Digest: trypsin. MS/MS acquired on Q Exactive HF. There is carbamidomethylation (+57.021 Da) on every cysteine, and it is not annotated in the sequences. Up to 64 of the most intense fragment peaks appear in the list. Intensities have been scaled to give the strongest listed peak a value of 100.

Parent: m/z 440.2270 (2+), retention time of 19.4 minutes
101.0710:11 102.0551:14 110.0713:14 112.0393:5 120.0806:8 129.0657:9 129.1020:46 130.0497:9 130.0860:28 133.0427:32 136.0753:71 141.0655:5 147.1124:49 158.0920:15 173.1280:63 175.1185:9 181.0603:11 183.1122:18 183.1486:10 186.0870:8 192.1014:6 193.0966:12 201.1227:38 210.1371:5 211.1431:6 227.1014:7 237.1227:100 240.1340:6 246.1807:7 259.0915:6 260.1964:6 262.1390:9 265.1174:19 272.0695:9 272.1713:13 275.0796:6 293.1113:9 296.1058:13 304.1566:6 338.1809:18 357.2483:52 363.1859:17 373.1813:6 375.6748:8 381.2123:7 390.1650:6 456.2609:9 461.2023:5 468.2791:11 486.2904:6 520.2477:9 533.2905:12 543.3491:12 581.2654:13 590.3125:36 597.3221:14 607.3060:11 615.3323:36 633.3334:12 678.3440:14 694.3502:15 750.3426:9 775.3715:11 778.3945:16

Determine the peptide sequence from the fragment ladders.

In neutral form, the 2+ precursor at m/z 440.2270 has a mass of 878.439 Da.

y ladder from the C-terminus, baseline water + proton = 19.018:
y1 147.1124: +128.0946 = K
y2 260.1964: +113.0840 = L/I
y3 357.2483: +97.0519 = P
y4 486.2904: +129.0421 = E
y5 615.3323: +129.0419 = E
y6 778.3945: +163.0622 = Y
Delta (MH+ - last y): 101.05 = T

The peptide comes out as TYEEPLK, calculated mass 878.439 Da. Telling L from I takes more than these masses.

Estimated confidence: 99%
Fragment ions:
102.0551 Imm-E
129.1020 y1-H2O
130.0860 y1-NH3
136.0753 Imm-Y
147.1124 y1
237.1227 a2
260.1964 y2
265.1174 b2
357.2483 y3
468.2791 y4-H2O
486.2904 y4
597.3221 y5-H2O
615.3323 y5
778.3945 y6